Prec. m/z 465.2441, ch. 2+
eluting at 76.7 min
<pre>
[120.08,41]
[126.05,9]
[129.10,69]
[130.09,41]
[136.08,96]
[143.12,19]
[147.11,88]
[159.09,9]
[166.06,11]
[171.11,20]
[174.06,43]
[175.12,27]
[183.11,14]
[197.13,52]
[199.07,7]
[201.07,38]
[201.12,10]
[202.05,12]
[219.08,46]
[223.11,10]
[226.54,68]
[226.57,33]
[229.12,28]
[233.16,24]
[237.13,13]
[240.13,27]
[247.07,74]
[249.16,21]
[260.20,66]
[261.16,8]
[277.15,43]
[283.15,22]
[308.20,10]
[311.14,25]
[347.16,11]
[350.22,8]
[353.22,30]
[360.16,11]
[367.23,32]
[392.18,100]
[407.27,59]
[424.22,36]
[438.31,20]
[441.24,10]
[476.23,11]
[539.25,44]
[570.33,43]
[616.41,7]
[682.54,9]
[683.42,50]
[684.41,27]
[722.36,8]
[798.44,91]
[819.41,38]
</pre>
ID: MDLYFIK
ID confidence: 99%
Elemental formula: C45H68N8O11S
Bonds covered: 6 of 6
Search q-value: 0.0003
From protein: DUF4899 domain-containing protein (Ferpe_0066, H9U9N5)
Residues: 1-7
Precursor neutral mass: 928.474 Da
Residues the ladder does not order: none
Identified fragments: 120.08 [immonium F] | 129.10 [y1-H2O] | 130.09 [y1-NH3] | 136.08 [immonium Y] | 147.11 [y1] | 201.12 [DL-CO internal] | 219.08 [a2] | 229.12 [DL internal] | 233.16 [FI-CO internal] | 247.07 [b2] | 260.20 [y2] | 261.16 [FI internal] | 277.15 [y4-NH3++] | 283.15 [YF-CO internal] | 311.14 [YF internal] | 360.16 [b3] | 392.18 [DLY internal] | 407.27 [y3] | 424.22 [LYF internal] | 539.25 [DLYF internal] | 570.33 [y4] | 683.42 [y5] | 798.44 [y6]

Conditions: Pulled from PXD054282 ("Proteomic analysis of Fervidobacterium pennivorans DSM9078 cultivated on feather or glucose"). Taxon: Fervidobacterium pennivorans DSM 9078. Sample conditions: strain: DSM 9078; genome: CP003260. Proteins were proteolysed with trypsin. Spectrometer: Orbitrap Exploris 480.